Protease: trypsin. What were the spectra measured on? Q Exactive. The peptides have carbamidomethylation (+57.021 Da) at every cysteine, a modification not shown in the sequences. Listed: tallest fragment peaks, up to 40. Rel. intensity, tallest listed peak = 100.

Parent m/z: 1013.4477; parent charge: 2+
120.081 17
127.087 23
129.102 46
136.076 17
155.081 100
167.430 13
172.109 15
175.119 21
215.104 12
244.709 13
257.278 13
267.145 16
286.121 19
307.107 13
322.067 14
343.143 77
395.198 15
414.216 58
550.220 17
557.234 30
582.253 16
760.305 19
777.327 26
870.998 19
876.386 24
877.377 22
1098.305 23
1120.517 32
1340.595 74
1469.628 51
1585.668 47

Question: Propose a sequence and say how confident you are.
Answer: PGMGVDEGYMIVNNEMNR
Posterior probability: 99%

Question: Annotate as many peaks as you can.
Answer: 175.119: y1, 777.327: y6, 876.386: y7, 1120.517: y9, 1340.595: y11, 1469.628: y12, 155.081: b2, 286.121: b3, 343.143: b4, 557.234: b6, 760.305: y6-NH3, 127.087: a2, 136.076: imm. Y

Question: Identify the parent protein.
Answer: methylaspartate ammonia-lyase (TPE_1176, S6A3L3, Treponema pedis), residues 387 to 404.

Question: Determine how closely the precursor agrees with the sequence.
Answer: By calculation the m/z is 1013.4450, which means an error of +2.7 ppm.